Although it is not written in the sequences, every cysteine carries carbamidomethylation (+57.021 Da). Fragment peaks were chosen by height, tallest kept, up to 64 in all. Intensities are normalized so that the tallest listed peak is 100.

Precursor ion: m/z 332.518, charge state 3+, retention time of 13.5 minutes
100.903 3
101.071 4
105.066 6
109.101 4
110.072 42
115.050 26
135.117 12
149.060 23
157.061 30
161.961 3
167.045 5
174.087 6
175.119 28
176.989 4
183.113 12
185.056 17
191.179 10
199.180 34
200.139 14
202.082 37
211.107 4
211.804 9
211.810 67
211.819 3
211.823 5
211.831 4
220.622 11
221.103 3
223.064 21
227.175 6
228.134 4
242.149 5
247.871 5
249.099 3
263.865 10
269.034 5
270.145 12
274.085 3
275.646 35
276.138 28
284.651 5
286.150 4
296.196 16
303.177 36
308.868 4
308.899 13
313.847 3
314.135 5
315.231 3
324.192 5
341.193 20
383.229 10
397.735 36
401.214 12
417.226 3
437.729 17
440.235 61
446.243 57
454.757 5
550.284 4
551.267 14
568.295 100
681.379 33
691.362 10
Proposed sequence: SNLLQHQR 50%; else SNLIQHQR 50%
Observed mass: 994.532 Da
Fragment matches, assuming the first: 101.071 [immonium Q], 110.072 [immonium H], 174.087 [a2], 175.119 [y1], 185.056 [b2-NH3], 199.180 [internal-LL-CO], 200.139 [internal-NL-CO], 202.082 [b2], 220.622 [y3(2+)], 227.175 [internal-LL], 228.134 [internal-NL], 242.149 [internal-LQ], 276.138 [y4-NH3(2+)], 284.651 [y4(2+)], 286.150 [y2-NH3], 303.177 [y2], 341.193 [y5(2+)], 397.735 [y6(2+)], 440.235 [y3], 446.243 [y7-NH3(2+)], 454.757 [y7(2+)], 550.284 [y4-H2O], 551.267 [y4-NH3], 568.295 [y4], 681.379 [y5]

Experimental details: The sample under study is from Homo sapiens. Conditions of this sample: strain: U2OS; material: cells; extract: SUMO-modified peptides enriched; method: Q Exactive HF, fractionated; fraction: fraction 4. Fragmentation type: HCD.